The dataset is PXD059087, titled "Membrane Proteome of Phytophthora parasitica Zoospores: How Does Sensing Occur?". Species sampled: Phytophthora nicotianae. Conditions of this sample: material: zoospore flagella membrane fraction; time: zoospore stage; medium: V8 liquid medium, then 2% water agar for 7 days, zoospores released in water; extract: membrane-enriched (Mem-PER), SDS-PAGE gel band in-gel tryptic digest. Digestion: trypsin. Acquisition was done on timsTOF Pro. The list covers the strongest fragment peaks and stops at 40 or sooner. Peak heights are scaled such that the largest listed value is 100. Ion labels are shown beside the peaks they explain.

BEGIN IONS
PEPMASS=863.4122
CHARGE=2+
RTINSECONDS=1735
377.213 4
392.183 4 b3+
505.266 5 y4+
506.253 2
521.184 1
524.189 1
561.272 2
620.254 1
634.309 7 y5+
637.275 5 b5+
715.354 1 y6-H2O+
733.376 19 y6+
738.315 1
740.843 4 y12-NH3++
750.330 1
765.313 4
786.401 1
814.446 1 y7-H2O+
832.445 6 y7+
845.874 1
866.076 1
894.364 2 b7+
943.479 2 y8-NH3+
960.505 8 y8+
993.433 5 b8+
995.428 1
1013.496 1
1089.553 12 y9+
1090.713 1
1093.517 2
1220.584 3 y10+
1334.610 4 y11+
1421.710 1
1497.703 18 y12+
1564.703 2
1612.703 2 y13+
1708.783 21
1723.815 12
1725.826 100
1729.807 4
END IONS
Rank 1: IDYNMEQVVEQTEK - confident
Formula: C73H116N18O28S; Calculated mass: 1724.7927 Da; Precursor mass error: +9.9 ppm; Intensity explained: 39%; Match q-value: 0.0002; Precursor neutral mass: 1724.810 Da; Order taken from the database: Q11-K14